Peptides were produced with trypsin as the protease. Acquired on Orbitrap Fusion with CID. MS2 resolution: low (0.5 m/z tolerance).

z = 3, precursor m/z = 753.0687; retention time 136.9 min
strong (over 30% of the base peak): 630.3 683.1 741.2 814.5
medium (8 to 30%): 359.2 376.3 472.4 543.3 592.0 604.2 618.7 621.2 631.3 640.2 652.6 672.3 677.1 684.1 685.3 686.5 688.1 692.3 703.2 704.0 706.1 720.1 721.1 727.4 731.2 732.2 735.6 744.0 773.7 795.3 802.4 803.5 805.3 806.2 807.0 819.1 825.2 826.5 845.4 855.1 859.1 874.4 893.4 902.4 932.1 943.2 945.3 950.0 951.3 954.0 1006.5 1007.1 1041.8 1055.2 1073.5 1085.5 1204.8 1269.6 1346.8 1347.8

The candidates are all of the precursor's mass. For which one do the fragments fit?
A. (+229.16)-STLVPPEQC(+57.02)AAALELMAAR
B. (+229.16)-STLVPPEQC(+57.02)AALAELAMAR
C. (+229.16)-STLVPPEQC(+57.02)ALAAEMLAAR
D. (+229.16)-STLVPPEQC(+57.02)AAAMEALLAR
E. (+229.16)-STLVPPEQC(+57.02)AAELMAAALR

D - (+229.16)-STLVPPEQC(+57.02)AAAMEALLAR. The number of matched b and y ions is 8 for A, 7 for B, 6 for C, 12 for D and 8 for E.

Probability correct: 99%
Assignments: 630.3 b4, 814.5 y15++, 683.1 b11-H2O++, 1006.5 b17++, 950.0 b16++, 631.3 b4 13C, 543.3 y5, 874.4 y8, 672.3 y6, 727.4 b5, 472.4 y4, 621.2 b9++, 692.3 b11++, 359.2 y3, 893.4 b15++